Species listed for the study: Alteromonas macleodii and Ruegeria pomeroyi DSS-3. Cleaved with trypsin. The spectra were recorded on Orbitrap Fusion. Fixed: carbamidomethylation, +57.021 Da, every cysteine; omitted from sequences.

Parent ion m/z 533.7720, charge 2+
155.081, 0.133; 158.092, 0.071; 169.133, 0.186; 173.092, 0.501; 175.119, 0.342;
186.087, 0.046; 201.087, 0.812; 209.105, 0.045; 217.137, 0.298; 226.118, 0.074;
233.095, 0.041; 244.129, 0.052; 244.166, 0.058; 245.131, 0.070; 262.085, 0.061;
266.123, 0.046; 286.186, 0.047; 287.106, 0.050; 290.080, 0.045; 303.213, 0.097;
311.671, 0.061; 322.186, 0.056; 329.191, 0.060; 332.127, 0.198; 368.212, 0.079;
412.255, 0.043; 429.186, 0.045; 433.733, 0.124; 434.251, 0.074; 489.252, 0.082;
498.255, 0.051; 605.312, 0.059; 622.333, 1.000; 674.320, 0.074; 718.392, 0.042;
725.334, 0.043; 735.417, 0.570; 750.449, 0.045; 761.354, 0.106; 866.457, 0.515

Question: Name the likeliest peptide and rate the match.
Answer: AEMLSTMKR, probability 99%

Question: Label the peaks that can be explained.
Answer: 158.092 is y1-NH3; 173.092 is a2; 175.119 is y1; 201.087 is b2; 217.137 is internal ML-CO; 233.095 is internal TM; 245.131 is internal ML; 286.186 is y2-NH3; 303.213 is y2; 311.671 is y5++; 332.127 is b3; 368.212 is y6++; 433.733 is y7++; 434.251 is y3; 489.252 is y8-H2O++; 498.255 is y8++; 605.312 is y5-NH3; 622.333 is y5; 718.392 is y6-NH3; 735.417 is y6; 866.457 is y7

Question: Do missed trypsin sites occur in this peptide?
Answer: Missed cleavage count: 1; located after K8.

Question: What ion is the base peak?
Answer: m/z 622.333 represents y5, namely the last 5 residues (STMKR), charge 1+.

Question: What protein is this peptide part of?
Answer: Glutamine synthetase (glnA, Q5LR37, Ruegeria pomeroyi), residues 194 to 202.

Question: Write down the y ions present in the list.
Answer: y1, y2, y3, y5, y6, y7 and y8.